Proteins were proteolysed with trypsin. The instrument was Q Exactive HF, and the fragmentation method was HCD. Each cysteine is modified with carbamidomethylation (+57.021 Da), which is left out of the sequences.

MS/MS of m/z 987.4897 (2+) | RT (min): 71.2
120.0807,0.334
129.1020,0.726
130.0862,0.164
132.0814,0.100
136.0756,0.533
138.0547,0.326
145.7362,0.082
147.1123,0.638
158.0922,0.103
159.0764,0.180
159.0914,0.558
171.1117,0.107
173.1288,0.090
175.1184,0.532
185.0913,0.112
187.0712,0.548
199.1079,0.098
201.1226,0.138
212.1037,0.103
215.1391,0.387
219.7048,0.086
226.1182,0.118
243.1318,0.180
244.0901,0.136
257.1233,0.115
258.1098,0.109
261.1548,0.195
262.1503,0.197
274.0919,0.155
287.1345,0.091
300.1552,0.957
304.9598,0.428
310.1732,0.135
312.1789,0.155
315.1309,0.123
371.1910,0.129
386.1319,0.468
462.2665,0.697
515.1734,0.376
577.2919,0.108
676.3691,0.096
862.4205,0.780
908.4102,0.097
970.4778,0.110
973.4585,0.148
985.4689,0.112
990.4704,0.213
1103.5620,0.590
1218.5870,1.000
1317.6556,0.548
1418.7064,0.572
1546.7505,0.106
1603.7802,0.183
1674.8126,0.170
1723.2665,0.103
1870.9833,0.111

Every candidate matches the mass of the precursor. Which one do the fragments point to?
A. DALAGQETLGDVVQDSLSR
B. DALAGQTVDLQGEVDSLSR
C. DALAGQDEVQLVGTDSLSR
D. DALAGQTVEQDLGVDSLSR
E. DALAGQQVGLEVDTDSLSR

DALAGQTVDLQGEVDSLSR, candidate B. b and y ions matched in the spectrum: 11 for A, 17 for B, 11 for C, 14 for D and 11 for E.

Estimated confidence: 0.99
Assigned peaks: y1-NH3 158.0922, a2 159.0764, internal-TV-CO 173.1288, y1 175.1184, b2 187.0712, internal-TV 201.1226, internal-AGQ 257.1233, y2 262.1503, internal-GQT 287.1345, b3 300.1552, internal-QGE 315.1309, b4 371.1910, y4 462.2665, y5 577.2919, y6 676.3691, y8 862.4205, y9-NH3 973.4585, y9 990.4704, y10 1103.5620, y11 1218.5870, y12 1317.6556, y13 1418.7064, y14 1546.7505, y15 1603.7802, y16 1674.8126